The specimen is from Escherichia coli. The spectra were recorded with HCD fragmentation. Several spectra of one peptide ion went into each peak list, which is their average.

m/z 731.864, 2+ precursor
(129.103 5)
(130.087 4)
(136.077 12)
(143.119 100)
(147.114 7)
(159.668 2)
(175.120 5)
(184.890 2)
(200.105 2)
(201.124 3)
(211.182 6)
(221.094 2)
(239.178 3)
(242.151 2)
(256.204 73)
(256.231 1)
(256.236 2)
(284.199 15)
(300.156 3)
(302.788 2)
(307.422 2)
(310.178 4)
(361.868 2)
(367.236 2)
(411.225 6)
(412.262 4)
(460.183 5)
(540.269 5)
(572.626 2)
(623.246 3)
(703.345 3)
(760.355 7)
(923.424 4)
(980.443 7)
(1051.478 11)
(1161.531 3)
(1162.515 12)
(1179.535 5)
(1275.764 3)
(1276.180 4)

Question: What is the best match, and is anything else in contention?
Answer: [+57.0215]-LLQAGYGYETYK
Assignment confidence: almost certain

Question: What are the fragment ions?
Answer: 129.10 = y1-H2O | 130.09 = y1-NH3 | 136.08 = immonium Y | 143.12 = a1 | 147.11 = y1 | 200.11 = int. QA | 221.09 = int. GY | 242.15 = int. LQ | 256.20 = a2 | 284.20 = b2 | 310.18 = y2 | 411.23 = y3 | 412.26 = b3 | 540.27 = y4 | 703.35 = y5 | 760.36 = y6 | 923.42 = y7 | 980.44 = y8 | 1051.48 = y9 | 1161.53 = y10-H2O | 1162.52 = y10-NH3 | 1179.54 = y10

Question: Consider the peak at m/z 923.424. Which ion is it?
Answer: That peak, m/z 923.424, is y7: the last 7 residues (YGYETYK), charge 1+.

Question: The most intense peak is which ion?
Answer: m/z 143.119 corresponds to a1, i.e. the first residue (L), charge 1+, minus CO.

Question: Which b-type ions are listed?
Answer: b2 and b3.